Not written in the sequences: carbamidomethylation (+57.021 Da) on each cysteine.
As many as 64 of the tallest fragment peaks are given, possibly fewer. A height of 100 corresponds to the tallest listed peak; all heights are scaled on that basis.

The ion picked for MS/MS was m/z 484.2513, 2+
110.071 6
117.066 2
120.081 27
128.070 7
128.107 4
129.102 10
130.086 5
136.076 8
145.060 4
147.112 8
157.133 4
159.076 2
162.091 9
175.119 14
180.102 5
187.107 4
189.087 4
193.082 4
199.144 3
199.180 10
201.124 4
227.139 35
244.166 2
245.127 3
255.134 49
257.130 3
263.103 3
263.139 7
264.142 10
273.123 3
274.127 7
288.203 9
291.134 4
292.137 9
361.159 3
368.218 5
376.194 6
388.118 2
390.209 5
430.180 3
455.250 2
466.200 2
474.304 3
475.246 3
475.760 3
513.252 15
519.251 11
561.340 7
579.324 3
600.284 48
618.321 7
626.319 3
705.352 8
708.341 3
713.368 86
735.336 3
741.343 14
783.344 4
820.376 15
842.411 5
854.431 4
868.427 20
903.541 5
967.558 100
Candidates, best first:
  [+26.0157]-VELSHNSR (fair)
Precursor neutral mass: 966.488 Da
What each peak is:
mz,ion
110.071,immonium H
175.119,y1
201.124,int. LS
227.139,a2
245.127,y2-NH3
255.134,b2
257.130,y4(2+)
368.218,b3
376.194,y3
455.250,b4
475.246,prec-H2O(2+)
513.252,y4
600.284,y5
713.368,y6
842.411,y7

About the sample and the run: The sample derives from Nicotiana benthamiana. Sample conditions: material: leaf nuclear fractions and isolated Cajal bodies; extract: fluorescence-activated sorted nuclei and particles, crosslink reversed; method: label-free, Orbitrap Exploris 480, top20 HCD; pooled peak list. Cleaved with trypsin. Peaks come from MaxQuant's processed lists, in which most multiply charged fragments are given as 1+.